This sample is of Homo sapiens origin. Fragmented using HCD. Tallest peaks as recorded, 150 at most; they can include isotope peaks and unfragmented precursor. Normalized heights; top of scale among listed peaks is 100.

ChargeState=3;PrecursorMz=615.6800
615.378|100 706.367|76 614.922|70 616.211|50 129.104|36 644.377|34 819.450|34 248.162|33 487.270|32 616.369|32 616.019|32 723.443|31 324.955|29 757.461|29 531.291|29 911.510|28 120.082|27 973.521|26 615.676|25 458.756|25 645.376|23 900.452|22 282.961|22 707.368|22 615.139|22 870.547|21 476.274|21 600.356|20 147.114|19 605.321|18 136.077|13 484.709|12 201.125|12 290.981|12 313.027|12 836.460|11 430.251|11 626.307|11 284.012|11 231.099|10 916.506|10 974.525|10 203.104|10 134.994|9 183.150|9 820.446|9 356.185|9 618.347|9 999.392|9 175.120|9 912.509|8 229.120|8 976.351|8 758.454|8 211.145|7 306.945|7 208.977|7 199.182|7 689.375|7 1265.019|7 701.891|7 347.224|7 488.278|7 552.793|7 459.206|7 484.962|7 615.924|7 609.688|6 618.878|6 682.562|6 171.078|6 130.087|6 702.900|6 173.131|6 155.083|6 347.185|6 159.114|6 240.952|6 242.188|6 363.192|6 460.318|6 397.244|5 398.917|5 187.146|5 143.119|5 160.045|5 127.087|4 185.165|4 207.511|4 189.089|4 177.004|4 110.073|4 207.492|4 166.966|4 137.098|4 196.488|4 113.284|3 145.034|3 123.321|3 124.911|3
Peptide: ADKKKGLMGPLTELDTK [99%]
Modifications: none
Molecular formula: C80H141N21O26S
Precursor error: +5.7 ppm
Share of listed intensity explained: 30%
Backbone bonds with an ion: 11 of 16
Protein: Transcriptional adapter 3 (TADA3, O75528)
Position in protein: 219-235
Organism: Homo sapiens
Measured neutral mass: 1844.018 Da
Order taken from the database: A1-K4, K5-L7
Fragment matches: y1-H2O 129.104, y1-NH3 130.087, y1 147.114, y2 248.162, y3 363.192, KGLM internal 430.251, y8^2+ 458.756, y4 476.274, y9^2+ 487.270, y10^2+ 552.793, y5 605.321, precursor-H2O^3+ 609.688, y13^2+ 701.891, y6 706.367, y6 isotope 707.368, y7 819.450, y7 isotope 820.446, b9-H2O 911.510, b9-H2O isotope 912.509, y8 916.506, y9 973.521, y9 isotope 974.525